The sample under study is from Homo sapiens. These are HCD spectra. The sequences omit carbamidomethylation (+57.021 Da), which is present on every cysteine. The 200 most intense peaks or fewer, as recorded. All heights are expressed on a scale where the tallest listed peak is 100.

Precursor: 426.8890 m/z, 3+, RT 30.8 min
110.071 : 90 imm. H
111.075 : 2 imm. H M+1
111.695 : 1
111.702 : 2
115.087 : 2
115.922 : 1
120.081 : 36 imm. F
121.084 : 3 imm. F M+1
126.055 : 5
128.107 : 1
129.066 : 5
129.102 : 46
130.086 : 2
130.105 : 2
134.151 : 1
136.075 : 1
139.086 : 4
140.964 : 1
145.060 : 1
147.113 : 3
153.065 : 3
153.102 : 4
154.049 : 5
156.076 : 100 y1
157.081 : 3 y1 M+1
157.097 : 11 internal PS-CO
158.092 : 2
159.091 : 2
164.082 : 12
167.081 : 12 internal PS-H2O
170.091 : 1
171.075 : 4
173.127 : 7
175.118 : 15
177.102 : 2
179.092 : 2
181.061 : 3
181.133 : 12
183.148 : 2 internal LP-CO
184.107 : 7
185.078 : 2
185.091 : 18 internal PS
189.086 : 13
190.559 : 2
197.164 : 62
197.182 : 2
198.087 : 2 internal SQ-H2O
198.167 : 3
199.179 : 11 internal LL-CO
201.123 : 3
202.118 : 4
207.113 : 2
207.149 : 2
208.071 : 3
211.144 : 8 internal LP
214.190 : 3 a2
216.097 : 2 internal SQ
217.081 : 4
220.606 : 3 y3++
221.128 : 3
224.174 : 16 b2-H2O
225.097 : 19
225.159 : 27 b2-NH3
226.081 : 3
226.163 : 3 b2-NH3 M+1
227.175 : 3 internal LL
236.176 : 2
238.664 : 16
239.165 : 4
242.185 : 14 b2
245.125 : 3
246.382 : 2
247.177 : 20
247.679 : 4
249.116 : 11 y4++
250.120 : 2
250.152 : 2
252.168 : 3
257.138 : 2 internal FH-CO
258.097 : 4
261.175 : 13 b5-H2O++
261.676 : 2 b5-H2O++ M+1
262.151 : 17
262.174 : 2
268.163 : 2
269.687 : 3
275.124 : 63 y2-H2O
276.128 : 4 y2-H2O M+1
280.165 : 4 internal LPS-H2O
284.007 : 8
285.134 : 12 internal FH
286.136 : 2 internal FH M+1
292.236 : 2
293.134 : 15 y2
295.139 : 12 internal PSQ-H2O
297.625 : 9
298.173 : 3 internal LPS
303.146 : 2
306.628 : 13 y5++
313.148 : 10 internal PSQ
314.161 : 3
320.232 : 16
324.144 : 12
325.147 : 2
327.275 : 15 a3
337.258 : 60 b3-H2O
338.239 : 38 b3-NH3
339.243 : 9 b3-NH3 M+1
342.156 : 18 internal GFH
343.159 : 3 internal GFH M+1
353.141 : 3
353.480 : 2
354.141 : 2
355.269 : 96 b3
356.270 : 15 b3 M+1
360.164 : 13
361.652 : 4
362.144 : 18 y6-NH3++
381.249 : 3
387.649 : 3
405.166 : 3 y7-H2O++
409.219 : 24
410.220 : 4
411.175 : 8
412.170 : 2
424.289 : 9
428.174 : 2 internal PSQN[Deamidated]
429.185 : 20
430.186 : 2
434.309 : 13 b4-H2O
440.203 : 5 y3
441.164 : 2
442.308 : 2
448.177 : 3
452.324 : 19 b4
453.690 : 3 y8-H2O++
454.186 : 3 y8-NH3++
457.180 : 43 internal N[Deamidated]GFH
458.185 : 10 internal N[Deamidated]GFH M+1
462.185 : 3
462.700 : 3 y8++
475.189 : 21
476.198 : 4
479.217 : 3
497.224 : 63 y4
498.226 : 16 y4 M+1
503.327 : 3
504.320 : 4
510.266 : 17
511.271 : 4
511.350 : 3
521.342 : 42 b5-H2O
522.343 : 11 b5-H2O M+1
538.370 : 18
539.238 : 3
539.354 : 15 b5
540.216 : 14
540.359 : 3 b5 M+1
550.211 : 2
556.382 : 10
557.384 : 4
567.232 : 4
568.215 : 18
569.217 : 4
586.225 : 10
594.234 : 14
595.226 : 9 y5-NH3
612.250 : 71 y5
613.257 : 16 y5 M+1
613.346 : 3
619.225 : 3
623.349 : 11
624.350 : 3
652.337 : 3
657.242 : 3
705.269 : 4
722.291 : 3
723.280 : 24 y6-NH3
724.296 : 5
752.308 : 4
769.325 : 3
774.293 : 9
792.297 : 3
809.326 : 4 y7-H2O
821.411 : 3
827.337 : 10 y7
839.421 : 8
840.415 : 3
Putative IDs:
1. KLLPSQN[Deamidated]GFHH (confidence 0.99)
Mods: deamidation on N7
Calculated monoisotopic mass: 1277.6517 Da
From protein: Natural killer cell receptor 2B4 (CD244, Q9BZW8)
Protein positions: 55-65
Neutral mass: 1277.645 Da